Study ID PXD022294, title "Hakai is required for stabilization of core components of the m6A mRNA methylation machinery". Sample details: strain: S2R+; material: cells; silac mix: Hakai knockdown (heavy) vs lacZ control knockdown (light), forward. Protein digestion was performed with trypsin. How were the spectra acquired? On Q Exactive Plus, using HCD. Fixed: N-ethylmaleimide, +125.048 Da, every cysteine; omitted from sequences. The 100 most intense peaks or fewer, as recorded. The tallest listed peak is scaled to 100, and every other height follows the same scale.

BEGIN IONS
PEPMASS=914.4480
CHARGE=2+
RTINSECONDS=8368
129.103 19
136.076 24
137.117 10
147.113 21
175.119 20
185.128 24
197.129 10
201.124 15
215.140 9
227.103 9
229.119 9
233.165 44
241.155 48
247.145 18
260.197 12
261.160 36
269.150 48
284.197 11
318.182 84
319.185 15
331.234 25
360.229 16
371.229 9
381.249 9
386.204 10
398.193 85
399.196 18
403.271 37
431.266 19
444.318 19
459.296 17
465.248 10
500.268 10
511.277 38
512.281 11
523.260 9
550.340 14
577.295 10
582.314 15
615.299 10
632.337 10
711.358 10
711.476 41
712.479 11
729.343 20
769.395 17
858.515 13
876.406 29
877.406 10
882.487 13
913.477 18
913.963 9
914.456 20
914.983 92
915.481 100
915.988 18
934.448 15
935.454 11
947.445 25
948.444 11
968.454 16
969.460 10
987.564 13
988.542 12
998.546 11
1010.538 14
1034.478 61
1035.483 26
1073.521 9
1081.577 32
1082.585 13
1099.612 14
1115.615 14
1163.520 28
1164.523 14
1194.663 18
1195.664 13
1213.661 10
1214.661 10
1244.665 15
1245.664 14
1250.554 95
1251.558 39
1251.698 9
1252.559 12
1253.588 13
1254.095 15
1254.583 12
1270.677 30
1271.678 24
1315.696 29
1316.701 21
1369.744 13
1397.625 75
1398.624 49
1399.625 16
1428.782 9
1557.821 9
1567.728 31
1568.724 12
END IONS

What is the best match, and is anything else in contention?
FLGLFSESAFNDESVR(+10.01) (very strong, 99%)

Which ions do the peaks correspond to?
1250.554 is y11; 318.182 is b3; 1397.625 is y12; 1034.478 is y9; 1398.624 is y12 iso1; 233.165 is a2; 1251.558 is y11 iso1; 403.271 is a4; 261.160 is b2; 1567.728 is y14; 876.406 is y7; 1163.520 is y10; 1035.483 is y9 iso1; 947.445 is y8; 185.128 is y1; 729.343 is y6; 431.266 is b4; 1399.625 is y12 iso2; 319.185 is b3 iso1; 1164.523 is y10 iso1; 1252.559 is y11 iso2; 1568.724 is y14 iso1; 948.444 is y8 iso1; 284.197 is y2; 500.268 is y4; 877.406 is y7 iso1; 615.299 is y5; 371.229 is y3

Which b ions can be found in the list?
b2, b3 and b4.